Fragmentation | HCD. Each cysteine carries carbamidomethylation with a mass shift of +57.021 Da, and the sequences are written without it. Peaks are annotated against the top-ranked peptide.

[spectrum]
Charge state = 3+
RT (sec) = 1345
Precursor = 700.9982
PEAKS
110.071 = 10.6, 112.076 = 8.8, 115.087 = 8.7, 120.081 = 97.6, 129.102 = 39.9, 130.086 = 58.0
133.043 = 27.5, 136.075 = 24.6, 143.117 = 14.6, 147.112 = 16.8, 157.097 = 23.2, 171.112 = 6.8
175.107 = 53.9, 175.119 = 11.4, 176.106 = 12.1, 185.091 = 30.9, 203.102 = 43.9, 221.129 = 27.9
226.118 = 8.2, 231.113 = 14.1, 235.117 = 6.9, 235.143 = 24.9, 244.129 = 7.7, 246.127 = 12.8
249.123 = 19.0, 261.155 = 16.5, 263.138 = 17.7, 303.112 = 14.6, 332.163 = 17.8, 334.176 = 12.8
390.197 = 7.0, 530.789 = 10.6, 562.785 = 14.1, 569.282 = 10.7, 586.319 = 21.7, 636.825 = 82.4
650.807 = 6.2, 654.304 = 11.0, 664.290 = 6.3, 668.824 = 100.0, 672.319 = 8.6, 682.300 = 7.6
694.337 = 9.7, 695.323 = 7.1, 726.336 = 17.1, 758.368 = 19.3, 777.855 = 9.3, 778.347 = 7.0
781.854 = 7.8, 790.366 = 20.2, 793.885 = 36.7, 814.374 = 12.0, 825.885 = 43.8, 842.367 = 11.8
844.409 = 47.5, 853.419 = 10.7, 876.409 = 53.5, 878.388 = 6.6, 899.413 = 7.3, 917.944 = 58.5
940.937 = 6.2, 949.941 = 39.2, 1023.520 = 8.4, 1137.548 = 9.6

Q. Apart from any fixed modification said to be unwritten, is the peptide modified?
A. The answer is yes: oxidation on M12.

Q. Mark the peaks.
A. 175.12 y1+ +R, 562.79 y8++, 668.82 y10++ +PD, 726.34 y11++ +D, 790.37 y12++ +Q, 825.89 y13++ +A, 876.41 y14++ +T, 949.94 y15++ +F, 203.10 b2+ +TT, 530.79 y8-CH4SO++, 636.83 y10-CH4SO++, 694.34 y11-CH4SO++, 758.37 y12-CH4SO++, 781.85 y12-NH3++, 793.89 y13-CH4SO++, 844.41 y14-CH4SO++, 917.94 y15-CH4SO++, 940.94 y15-H2O++, 185.09 b2-H2O+, 332.16 b3-H2O+, 175.11 a2+, 695.32 prec-NH3+++, 221.13 internal TF-CO, 231.11 internal TF-H2O, 249.12 internal TF, 120.08 immonium F, 136.08 immonium Y

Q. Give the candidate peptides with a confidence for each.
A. {"TTFTAQDPDRYM(ox)QQNIR": "secure"}

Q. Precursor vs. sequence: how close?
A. The calculated m/z is 700.9971, so the error is +1.6 ppm.

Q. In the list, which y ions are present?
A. y1, y8, y10, y11, y12, y13, y14 and y15.